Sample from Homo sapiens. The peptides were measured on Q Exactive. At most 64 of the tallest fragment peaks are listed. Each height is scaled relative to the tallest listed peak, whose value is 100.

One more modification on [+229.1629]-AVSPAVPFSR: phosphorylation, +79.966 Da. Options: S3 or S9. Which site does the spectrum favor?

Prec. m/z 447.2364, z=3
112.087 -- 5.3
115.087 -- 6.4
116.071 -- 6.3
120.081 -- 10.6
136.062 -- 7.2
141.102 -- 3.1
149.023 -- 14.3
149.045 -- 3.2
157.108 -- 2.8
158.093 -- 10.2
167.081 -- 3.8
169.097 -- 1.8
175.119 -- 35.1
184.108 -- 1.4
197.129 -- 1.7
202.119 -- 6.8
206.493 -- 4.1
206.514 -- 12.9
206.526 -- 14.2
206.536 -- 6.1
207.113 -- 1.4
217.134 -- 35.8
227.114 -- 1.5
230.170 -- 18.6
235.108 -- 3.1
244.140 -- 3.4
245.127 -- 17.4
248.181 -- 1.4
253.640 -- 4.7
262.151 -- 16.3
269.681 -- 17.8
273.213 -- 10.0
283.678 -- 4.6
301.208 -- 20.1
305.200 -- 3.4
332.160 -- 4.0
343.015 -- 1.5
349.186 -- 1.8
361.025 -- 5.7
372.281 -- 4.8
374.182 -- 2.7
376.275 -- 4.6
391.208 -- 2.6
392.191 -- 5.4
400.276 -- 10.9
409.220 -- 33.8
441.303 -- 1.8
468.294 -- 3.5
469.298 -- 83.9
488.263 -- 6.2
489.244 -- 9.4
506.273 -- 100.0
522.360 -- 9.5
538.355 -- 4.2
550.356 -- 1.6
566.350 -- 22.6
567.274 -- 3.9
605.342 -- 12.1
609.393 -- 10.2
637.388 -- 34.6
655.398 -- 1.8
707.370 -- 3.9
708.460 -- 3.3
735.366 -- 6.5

Compatible with y2 at 262.151, y3 at 409.220 and y4 at 506.273: S3. Not compatible: S9. site: S3 | peptide: [+229.1629]-AVS[+79.9663]PAVPFSR.

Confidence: 99%
Ions assigned:
112.087,immonium R-NH3
120.081,immonium F
141.102,int PA-CO
157.108,y1-H2O
158.093,y1-NH3
169.097,int PA
175.119,y1
197.129,int VP
207.113,int FS-CO
230.170,intact tag
235.108,int FS
244.140,y2-H2O
245.127,y2-NH3
253.640,y4 2+
262.151,y2
273.213,a1
301.208,b1
332.160,int PFS
372.281,a2
391.208,y3-H2O
392.191,y3-NH3
400.276,b2
409.220,y3
469.298,b3-H3PO4
488.263,y4-H2O
489.244,y4-NH3
506.273,y4
566.350,b4-H3PO4
567.274,b3
605.342,y5
637.388,b5-H3PO4
707.370,a5
735.366,b5